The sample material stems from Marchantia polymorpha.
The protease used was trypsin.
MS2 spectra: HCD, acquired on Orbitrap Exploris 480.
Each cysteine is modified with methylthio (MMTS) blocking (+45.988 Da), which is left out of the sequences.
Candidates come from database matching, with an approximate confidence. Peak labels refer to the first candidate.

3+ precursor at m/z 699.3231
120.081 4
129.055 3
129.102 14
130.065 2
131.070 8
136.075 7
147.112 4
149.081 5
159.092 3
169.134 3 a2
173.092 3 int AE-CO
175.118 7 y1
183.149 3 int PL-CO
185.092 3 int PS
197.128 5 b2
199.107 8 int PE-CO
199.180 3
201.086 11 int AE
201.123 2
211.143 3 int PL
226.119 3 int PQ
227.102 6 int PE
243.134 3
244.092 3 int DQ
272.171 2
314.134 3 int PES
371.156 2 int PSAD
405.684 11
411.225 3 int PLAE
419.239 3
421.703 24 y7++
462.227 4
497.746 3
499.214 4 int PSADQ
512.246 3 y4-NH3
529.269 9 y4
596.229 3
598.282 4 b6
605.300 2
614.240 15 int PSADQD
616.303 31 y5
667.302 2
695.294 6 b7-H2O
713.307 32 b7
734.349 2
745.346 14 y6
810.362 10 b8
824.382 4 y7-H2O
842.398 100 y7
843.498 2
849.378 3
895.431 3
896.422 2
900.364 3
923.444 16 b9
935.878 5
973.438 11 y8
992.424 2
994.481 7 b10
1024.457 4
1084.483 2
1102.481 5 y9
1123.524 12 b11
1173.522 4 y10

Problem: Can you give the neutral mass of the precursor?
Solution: 2094.947 Da, the result of (m/z minus 1.00728) times 3.

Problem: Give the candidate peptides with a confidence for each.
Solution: VPSADQDPLAEMPESPQER (98%)

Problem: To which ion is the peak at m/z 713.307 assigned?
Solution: The peak at m/z 713.307 belongs to b7, i.e. the first 7 residues (VPSADQD), charge 1+.